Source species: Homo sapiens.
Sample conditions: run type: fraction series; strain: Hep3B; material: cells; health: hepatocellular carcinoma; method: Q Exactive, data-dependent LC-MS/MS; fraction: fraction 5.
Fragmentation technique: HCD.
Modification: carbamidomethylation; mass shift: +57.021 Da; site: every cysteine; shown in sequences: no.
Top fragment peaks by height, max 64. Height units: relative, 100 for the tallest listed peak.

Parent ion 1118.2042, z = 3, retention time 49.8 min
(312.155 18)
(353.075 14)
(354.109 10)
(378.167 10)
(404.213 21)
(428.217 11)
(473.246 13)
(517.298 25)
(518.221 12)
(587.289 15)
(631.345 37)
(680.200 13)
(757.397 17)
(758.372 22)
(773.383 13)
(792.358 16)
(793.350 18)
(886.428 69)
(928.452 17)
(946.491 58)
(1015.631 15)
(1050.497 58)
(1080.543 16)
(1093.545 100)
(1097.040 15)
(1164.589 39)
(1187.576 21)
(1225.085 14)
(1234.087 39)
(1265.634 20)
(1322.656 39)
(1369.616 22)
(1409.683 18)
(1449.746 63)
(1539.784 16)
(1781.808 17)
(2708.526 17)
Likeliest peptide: GLEPVDFQPQAGFAAEGVESGTAFSDINLQEK as its M+1 isotope
Certainty: 65%
Alternative assignments: GLEPVDFQPQ(+0.98)AGFAAEGVESGTAFSDINLQEK 25%
Species: Homo sapiens
Matched peaks, taking the likeliest candidate: 1093.545 y(9) | 886.428 b(8) | 946.491 y(8) | 1164.589 y(10) | 1322.656 y(12) | 631.345 y(5) | 517.298 y(4) | 758.372 b(7) | 404.213 y(3) | 1265.634 y(11) | 1409.683 y(13) | 312.155 internal PVD | 1225.085 y(24)-NH3 2+